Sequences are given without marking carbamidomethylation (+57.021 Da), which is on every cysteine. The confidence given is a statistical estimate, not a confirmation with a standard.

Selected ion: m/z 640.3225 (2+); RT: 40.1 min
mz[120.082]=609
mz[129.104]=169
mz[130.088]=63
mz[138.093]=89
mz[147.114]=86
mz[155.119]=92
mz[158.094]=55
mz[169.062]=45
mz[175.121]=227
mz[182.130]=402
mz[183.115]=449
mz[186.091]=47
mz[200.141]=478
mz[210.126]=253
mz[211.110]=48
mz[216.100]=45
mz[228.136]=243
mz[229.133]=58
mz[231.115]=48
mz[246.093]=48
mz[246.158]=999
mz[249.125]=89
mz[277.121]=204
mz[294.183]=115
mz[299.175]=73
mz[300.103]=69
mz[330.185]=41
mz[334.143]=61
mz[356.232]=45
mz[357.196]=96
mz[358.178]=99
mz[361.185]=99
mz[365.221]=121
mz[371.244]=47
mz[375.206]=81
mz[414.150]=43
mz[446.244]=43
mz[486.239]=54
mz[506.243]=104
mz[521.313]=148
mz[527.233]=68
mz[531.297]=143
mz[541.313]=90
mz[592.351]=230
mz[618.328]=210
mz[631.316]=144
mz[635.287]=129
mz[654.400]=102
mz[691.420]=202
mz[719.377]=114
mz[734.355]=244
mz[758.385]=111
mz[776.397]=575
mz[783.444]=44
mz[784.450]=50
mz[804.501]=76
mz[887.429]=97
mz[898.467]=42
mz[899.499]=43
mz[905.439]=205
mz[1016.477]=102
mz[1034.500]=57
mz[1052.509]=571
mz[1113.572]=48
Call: QVFEGTSGIDAR (0.99)
Formula: C54H86N16O20 | Theoretical neutral mass: 1278.6204 Da | Precursor mass error: +7.8 ppm | Bonds covered: 9 of 11 | Source protein: V-type proton ATPase subunit B, kidney isoform (ATP6V1B1, P15313) | Protein positions: 91-102 | Order not shown by the fragments: Q1-V2, G8-I9
Identified fragments: imm(F) = 120.082 | y(1)-NH3 = 158.094 | y(1) = 175.121 | a(2) = 200.141 | b(2)-H2O = 210.126 | b(2)-NH3 = 211.110 | b(2) = 228.136 | y(2)-NH3 = 229.133 | y(2) = 246.158 | internal-FE-CO = 249.125 | internal-FE = 277.121 | internal-FEG = 334.143 | b(3)-H2O = 357.196 | b(3)-NH3 = 358.178 | y(3) = 361.185 | b(3) = 375.206 | b(4)-H2O = 486.239 | y(5) = 531.297 | y(6) = 618.328 | precursor-H2O++ = 631.316 | y(7) = 719.377 | y(8)-H2O = 758.385 | y(8) = 776.397 | y(9)-H2O = 887.429 | y(9) = 905.439 | b(10)-H2O = 1016.477 | y(10)-H2O = 1034.500 | y(10) = 1052.509

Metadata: The biological source of the sample is Homo sapiens. The fragmentation method was HCD.